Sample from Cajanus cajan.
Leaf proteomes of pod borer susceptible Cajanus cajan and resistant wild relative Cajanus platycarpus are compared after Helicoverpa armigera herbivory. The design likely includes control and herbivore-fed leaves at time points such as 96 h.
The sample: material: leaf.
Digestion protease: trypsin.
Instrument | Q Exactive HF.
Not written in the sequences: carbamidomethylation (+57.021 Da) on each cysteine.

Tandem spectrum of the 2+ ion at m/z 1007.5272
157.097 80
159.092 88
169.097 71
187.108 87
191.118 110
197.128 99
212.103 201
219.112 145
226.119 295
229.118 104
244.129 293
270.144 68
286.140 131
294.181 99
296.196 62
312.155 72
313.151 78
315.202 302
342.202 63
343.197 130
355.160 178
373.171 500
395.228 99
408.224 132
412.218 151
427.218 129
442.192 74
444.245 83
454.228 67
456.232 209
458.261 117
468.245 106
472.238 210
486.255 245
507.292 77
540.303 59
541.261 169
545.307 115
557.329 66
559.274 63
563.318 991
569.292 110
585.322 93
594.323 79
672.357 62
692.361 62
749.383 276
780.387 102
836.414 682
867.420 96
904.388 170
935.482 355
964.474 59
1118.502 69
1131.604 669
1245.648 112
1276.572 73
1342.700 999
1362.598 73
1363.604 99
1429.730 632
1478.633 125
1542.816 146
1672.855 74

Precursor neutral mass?
Take the m/z, subtract 1.00728, multiply what remains by 2, and you get 2013.040 Da.

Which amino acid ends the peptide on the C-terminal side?
K, that is, lysine.

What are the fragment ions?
[(157.097, "internal GV"), (169.097, "b2-H2O"), (187.108, "b2"), (197.128, "internal PV"), (212.103, "internal PN"), (226.119, "b3-H2O"), (229.118, "internal VE"), (244.129, "b3"), (270.144, "internal PAT"), (286.140, "internal GVE"), (294.181, "y2"), (296.196, "internal PVV"), (315.202, "a4"), (342.202, "internal VEI"), (343.197, "b4"), (355.160, "internal GEPA"), (373.171, "internal SGVE"), (395.228, "y3"), (408.224, "internal PNPV"), (412.218, "internal ISPN"), (427.218, "internal EISP"), (444.245, "a5"), (454.228, "b5-H2O"), (472.238, "b5"), (507.292, "internal PNPVV"), (545.307, "y5-H2O"), (557.329, "a6"), (563.318, "y5"), (569.292, "internal PVVSGE"), (585.322, "b6"), (594.323, "internal PNPVVS"), (672.357, "b7"), (692.361, "y6"), (749.383, "y7"), (836.414, "y8"), (935.482, "y9"), (1131.604, "y11"), (1245.648, "y12"), (1342.700, "y13"), (1429.730, "y14"), (1542.816, "y15")]

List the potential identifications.
1) VSGVEISPNPVVSGEPATFK, 0.99

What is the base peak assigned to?
The annotation at m/z 1342.700 is y13, which stands for the last 13 residues (PNPVVSGEPATFK), charge 1+.

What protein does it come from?
Phosphatidylglycerol/phosphatidylinositol transfer protein (KK1_038969, A0A151RAP7), residues 44 to 63.

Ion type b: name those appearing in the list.
b2, b3, b4, b5, b6 and b7.